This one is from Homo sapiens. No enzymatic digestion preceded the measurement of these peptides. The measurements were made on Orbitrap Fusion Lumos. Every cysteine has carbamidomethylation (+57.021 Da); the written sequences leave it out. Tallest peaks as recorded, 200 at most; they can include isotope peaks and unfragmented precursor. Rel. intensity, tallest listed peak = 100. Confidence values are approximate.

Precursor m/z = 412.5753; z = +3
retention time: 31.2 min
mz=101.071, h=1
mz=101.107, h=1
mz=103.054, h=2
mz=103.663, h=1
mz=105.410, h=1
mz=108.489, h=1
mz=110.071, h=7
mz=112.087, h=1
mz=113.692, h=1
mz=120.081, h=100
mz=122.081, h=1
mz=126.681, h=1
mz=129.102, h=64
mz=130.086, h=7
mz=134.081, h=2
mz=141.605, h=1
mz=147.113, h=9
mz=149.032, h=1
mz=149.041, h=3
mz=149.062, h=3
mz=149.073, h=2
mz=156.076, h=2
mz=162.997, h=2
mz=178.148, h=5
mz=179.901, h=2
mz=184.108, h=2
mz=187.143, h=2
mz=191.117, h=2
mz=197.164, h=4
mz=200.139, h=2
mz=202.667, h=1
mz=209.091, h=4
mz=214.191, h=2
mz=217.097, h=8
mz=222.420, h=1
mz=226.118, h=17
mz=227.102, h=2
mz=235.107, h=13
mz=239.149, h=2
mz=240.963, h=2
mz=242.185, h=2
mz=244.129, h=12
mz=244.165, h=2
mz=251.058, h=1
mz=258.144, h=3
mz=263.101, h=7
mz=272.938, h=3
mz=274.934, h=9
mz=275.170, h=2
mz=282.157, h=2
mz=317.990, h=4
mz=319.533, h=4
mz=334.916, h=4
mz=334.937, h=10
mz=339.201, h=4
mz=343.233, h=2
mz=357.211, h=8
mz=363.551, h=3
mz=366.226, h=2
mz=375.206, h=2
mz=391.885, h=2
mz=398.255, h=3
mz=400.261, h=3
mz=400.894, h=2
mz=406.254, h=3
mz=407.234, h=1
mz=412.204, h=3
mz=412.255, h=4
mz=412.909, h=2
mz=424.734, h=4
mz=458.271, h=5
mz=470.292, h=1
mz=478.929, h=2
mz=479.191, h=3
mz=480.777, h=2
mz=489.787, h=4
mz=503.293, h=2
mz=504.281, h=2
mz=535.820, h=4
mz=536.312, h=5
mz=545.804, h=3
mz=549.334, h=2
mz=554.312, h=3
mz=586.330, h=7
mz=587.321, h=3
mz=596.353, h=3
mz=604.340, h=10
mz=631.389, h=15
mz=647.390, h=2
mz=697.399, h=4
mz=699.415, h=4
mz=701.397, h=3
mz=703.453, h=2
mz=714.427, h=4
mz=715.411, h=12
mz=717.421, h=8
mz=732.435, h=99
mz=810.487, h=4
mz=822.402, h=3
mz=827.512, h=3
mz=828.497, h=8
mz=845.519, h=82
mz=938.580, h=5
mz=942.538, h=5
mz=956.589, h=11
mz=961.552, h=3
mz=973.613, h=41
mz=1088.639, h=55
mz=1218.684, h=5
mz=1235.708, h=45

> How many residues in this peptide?
10 amino acid residues.

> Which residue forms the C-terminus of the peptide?
Lysine (K)

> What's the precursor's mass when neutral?
Taking the proton mass 1.00728 off the m/z and then multiplying by 3 gives 1234.704 Da.

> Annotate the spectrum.
y1 at 147.11, y2 at 275.17, y5 at 631.39, y6 at 732.44, y7 at 845.52, y8 at 973.61, y9 at 1088.64, y9+++ at 363.55, b2 at 263.10, b4 at 504.28, b7++ at 424.73, b8 at 961.55, y1-H2O at 129.10, y1-NH3 at 130.09, y2-NH3 at 258.14, y6-H2O at 714.43, y6-NH3 at 715.41, y7-H2O at 827.51, y7-NH3 at 828.50, y8-NH3 at 956.59, y9-H2O++ at 535.82, y9-NH3++ at 536.31, b4-NH3++ at 244.13, b5-H2O at 587.32, a2 at 235.11, p at 1235.71, int KI-CO at 214.19, int KI at 242.19, int KIT at 343.23, int DKI at 357.21, int ITSR at 458.27, immonium Q at 101.07, immonium K at 101.11, immonium R-NH3 at 112.09, immonium F at 120.08

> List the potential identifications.
FDKITSRIQK (0.99)